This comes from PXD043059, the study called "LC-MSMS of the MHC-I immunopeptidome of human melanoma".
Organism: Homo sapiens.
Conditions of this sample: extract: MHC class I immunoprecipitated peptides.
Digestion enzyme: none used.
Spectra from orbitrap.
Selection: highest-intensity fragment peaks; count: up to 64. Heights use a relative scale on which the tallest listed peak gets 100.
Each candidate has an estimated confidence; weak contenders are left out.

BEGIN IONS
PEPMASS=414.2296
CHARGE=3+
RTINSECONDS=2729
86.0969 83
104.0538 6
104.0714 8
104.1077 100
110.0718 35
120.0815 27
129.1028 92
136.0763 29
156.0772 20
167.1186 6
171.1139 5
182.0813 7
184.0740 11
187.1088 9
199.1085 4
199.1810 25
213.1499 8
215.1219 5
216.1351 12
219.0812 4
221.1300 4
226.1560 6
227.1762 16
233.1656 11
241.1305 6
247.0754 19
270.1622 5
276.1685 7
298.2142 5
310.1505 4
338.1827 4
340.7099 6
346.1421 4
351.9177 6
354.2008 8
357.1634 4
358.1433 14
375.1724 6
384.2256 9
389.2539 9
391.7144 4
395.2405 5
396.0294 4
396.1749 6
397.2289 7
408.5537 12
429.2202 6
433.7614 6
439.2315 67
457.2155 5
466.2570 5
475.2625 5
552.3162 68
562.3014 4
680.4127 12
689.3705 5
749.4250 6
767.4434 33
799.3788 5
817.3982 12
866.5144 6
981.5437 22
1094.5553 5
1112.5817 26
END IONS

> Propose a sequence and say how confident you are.
1. KMDVSKITRY (confidence 99%)

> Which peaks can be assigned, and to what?
86.0969 (immonium L/I), 552.3162 (y4), 439.2315 (y3), 767.4434 (y6), 136.0763 (immonium Y), 1112.5817 (y9), 981.5437 (y8), 247.0754 (MD internal), 358.1433 (b3-17), 216.1351 (SK internal), 680.4127 (y5), 408.5537 (precursor-17^3+), 187.1088 (VS internal), 384.2256 (y6^2+), 182.0813 (y1), 375.1724 (b3), 433.7614 (y7^2+), 866.5144 (y7), 340.7099 (y5^2+), 104.0538 (immonium M), 457.2155 (b4-17), 689.3705 (b6), 346.1421 (MDV internal), 338.1827 (y2), 357.1634 (b3-18), 219.0812 (MD-28 internal)

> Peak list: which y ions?
y1, y2, y3, y4, y5, y6, y7, y8 and y9.

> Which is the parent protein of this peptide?
Zinc finger protein 644 (ZNF644, Q9H582), residues 294 to 303.

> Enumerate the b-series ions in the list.
b3 and b6.